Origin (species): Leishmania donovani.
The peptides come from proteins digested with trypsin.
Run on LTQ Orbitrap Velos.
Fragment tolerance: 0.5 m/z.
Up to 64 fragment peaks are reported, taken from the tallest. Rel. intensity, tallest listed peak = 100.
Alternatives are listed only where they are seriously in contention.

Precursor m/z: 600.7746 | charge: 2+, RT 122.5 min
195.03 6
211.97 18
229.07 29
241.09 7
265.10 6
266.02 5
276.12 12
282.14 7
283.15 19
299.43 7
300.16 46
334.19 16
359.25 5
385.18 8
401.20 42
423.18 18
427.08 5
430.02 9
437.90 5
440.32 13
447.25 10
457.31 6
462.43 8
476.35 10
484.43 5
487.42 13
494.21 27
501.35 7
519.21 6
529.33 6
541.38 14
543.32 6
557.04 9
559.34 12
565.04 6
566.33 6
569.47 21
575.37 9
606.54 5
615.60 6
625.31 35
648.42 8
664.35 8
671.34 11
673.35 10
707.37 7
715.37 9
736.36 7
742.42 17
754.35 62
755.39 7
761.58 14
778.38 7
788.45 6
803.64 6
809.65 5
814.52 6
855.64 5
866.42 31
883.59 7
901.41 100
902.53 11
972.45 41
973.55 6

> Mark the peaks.
y2 (276.12) | y3 (423.18) | y4 (494.21) | y5 (625.31) | y6 (754.35) | y7 (901.41) | y8 (972.45) | b2 (229.07) | b3 (300.16) | b4 (447.25) | b6 (707.37) | b7 (778.38) | y6-18 (736.36) | b2-17 (211.97) | b3-18 (282.14) | b3-17 (283.15) | b4-17 (430.02) | y6 M+1 (755.39) | y7 M+1 (902.53) | y8 M+1 (973.55)

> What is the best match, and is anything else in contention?
NNAFEMAFEK
P(correct): 0.99